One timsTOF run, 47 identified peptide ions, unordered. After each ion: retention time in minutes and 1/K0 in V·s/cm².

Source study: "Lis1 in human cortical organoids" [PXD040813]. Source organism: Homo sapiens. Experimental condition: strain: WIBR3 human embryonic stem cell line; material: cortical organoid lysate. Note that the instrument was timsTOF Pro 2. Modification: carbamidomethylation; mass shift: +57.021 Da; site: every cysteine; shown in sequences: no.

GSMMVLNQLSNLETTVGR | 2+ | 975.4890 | 73.5 min | 1.108
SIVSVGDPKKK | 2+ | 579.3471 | 8.8 min | 0.927
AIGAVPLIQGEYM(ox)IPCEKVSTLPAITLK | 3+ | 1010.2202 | 78.1 min | 1.035
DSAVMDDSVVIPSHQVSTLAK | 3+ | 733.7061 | 52.8 min | 0.938
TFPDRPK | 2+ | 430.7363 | 8.5 min | 0.756
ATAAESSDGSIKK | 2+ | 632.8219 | 4.0 min | 0.913
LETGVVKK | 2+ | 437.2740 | 6.8 min | 0.773
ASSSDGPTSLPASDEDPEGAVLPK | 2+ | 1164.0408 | 50.9 min | 1.198
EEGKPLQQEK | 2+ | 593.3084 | 3.6 min | 0.858
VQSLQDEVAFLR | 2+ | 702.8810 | 58.6 min | 0.959
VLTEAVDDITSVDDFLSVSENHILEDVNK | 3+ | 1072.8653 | 99.2 min | 1.055
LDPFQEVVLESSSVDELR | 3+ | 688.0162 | 81.7 min | 0.898
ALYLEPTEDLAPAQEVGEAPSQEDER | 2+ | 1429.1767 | 61.4 min | 1.308
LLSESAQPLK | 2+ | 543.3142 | 28.0 min | 0.833
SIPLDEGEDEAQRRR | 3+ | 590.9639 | 19.7 min | 0.795
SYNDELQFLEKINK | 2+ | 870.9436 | 58.3 min | 1.099
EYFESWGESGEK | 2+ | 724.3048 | 41.9 min | 0.958
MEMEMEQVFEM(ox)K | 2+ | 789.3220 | 56.2 min | 1.007
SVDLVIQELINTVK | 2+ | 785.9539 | 94.5 min | 0.991
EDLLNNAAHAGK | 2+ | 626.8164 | 19.7 min | 0.919
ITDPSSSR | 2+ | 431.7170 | 4.5 min | 0.760
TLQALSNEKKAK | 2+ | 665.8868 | 4.1 min | 0.967
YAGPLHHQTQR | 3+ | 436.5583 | 6.4 min | 0.731
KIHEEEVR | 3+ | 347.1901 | 3.0 min | 0.684
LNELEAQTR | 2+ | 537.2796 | 16.2 min | 0.802
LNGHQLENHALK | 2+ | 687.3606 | 12.9 min | 0.939
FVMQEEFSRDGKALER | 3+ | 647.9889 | 40.3 min | 0.874
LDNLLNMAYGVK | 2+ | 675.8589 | 61.5 min | 0.941
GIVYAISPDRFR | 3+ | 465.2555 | 47.1 min | 0.755
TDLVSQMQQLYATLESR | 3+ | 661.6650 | 92.0 min | 0.872
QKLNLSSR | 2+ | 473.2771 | 7.3 min | 0.814
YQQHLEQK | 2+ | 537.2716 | 3.8 min | 0.829
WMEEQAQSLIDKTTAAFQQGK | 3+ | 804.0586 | 71.0 min | 0.905
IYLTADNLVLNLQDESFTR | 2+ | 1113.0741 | 80.6 min | 1.203
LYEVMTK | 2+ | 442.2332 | 23.8 min | 0.775
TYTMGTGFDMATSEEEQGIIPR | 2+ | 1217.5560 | 65.3 min | 1.216
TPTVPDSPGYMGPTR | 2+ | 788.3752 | 38.8 min | 0.992
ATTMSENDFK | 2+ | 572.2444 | 17.9 min | 0.859
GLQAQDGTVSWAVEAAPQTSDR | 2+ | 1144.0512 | 52.7 min | 1.176
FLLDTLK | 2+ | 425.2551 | 53.4 min | 0.764
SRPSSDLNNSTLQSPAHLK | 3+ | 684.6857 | 25.2 min | 0.864
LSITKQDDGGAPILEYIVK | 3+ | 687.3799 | 66.5 min | 0.835
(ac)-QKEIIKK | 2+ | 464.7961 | 17.6 min | 0.793
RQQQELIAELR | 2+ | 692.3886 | 21.9 min | 0.995
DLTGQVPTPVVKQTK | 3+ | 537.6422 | 36.3 min | 0.791
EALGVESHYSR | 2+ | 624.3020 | 15.9 min | 0.914
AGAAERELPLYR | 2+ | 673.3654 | 28.7 min | 0.933